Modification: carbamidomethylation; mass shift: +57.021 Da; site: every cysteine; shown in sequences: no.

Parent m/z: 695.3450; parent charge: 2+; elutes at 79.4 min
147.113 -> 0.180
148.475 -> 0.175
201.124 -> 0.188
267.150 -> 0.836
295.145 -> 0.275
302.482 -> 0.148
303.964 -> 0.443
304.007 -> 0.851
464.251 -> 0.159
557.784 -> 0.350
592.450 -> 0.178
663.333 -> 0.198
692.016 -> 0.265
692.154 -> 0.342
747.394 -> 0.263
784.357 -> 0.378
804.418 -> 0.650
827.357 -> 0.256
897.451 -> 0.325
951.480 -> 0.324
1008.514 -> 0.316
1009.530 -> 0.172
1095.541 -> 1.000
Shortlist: {"FFSGFGGLTETAR": "good, 90%"}
Mods: none; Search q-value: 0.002; Protein: Protein piccolo (pclob, A0A8M3AJG6); Organism: Danio rerio
Fragment matches: 747.394 [y7] | 804.418 [y8] | 951.480 [y9] | 1008.514 [y10] | 1095.541 [y11] | 295.145 [b2] | 267.150 [a2]

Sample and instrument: Sample source (organism): Danio rerio. Study of the role of Bbs1/BBSome in zebrafish photoreceptor outer segment protein composition. Outer segments were mechanically isolated and sucrose-gradient enriched from adult (5 month) zygotic bbs1 mutants and wild-type sibling controls (4 pooled samples each) and analysed by label-free quantitative proteomics. Sample conditions: material: photoreceptor outer segments (retina); genotype: bbs1 knockout; time: adult, 5 months; extract: sucrose gradient enriched outer segments. Cleavage enzyme: trypsin. Fragmentation by HCD; spectra measured on Q Exactive HF.